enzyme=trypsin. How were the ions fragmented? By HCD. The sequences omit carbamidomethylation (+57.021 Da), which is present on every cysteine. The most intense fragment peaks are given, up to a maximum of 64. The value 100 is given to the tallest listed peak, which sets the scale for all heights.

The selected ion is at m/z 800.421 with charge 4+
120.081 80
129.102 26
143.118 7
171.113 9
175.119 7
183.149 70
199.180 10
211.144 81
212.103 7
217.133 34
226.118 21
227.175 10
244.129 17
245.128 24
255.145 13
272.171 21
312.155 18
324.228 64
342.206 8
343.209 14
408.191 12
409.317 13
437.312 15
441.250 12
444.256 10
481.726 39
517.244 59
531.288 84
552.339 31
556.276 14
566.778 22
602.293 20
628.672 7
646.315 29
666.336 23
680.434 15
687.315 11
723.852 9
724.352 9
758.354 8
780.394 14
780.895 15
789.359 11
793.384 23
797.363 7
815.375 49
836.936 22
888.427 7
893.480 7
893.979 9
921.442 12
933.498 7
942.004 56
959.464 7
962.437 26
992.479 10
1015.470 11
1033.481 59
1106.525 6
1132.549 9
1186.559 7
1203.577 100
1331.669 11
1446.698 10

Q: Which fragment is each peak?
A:
175.119: y1
272.171: y2
343.209: y3
444.256: y4
531.288: y5
646.315: y6
793.384: y7
921.442: y8
992.479: y9
1106.525: y10
602.293: y11++
1331.669: y12
666.336: y12++
1446.698: y13
723.852: y13++
780.394: y14++
836.936: y15++
893.480: y16++
942.004: y17++
245.128: b2
441.250: b4
556.276: b5
687.315: b6
758.354: b7
815.375: b8
962.437: b9
1033.481: b10
1132.549: b11
1203.577: b12
255.145: y2-NH3
1186.559: y11-NH3
933.498: y17-NH3++
797.363: b8-H2O
1015.470: b10-H2O
217.133: a2
143.118: int AV-CO
171.113: int AV
183.149: int LP-CO
199.180: int LL-CO
211.144: int LP
212.103: int PN
227.175: int LL
244.129: int DK
312.155: int PVD
324.228: int LPL
437.312: int LPLL
552.339: int PLLLD
680.434: int PLLLDK
120.081: F immonium
724.352: y13++ isotope
780.895: y14++ isotope
893.979: y16++ isotope

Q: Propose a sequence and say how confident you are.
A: PFPVDMAGFAVALPLLLDKPNAQFDSTAPR (near certain)

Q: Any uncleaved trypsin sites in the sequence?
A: Zero missed sites.

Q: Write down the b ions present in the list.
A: b2, b4, b5, b6, b7, b8, b9, b10, b11 and b12.

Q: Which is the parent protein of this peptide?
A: Galactosylgalactosylxylosylprotein 3-beta-glucuronosyltransferase 3 (B3GAT3, O94766), residues 248 to 277.

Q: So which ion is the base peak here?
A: m/z: 1203.577 | Ion: b12 | Description: the first 12 residues (PFPVDMAGFAVA), charge 1+